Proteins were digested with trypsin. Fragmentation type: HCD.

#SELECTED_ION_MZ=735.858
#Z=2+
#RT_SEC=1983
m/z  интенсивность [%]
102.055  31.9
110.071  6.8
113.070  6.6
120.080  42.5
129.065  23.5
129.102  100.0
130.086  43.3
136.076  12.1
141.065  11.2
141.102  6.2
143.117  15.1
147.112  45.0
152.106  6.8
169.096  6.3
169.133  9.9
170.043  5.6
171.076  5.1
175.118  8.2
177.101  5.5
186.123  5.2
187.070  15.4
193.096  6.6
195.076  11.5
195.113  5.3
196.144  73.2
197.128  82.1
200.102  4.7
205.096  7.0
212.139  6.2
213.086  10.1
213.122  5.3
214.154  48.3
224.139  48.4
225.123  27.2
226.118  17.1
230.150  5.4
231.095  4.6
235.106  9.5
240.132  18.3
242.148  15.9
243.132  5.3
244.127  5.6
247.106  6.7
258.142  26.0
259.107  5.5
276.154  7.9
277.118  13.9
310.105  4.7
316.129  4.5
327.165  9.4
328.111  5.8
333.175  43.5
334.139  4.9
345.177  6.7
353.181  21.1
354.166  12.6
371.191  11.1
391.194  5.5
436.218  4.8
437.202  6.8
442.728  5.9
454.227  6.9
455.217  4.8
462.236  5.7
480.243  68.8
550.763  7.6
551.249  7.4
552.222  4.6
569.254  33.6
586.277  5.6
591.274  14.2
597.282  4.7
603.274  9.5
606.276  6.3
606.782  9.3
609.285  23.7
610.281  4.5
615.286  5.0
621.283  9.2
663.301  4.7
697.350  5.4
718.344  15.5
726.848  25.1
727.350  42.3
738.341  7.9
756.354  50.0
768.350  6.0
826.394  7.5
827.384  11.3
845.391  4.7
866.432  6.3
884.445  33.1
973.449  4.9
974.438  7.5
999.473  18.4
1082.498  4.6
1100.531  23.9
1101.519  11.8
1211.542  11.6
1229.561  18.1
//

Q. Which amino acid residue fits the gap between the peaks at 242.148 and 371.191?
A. Difference 129.043, in line with glutamate (E) (residue mass 129.043).

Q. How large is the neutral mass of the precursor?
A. 1469.701 Da, i.e. (m/z − 1.00728) × 2.

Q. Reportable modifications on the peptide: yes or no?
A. No reportable modification.

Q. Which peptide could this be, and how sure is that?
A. QLETDKFEFGEK
Reliability: 99%

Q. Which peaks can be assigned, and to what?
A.
102.055,imm E
120.080,imm F
129.102,y1-H2O
130.086,y1-NH3
147.112,y1
177.101,internal FG-CO
187.070,internal GE
205.096,internal FG
213.086,internal ET-H2O
214.154,a2
224.139,b2-H2O
225.123,b2-NH3
231.095,internal ET
242.148,b2
243.132,internal LE
244.127,internal DK
258.142,y2-H2O
259.107,internal FE-H2O
276.154,y2
277.118,internal FE
316.129,internal EFG-H2O
327.165,internal TDK-H2O
333.175,y3
334.139,internal EFG
345.177,internal TDK
353.181,b3-H2O
354.166,b3-NH3
371.191,b3
391.194,internal DKF
442.728,y7++
454.227,b4-H2O
462.236,y4-H2O
480.243,y4
550.763,y9++
569.254,b5-H2O
591.274,y5-H2O
606.276,y10-H2O++
606.782,y10-H2O++ isotope
609.285,y5
615.286,y10++
697.350,b6-H2O
726.848,p-H2O++
727.350,p-H2O++ isotope
738.341,y6-H2O
756.354,y6
866.432,y7-H2O
884.445,y7
973.449,b8-H2O
974.438,b8-NH3
999.473,y8
1211.542,y10-H2O
1229.561,y10

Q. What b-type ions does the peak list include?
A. b2 and b3.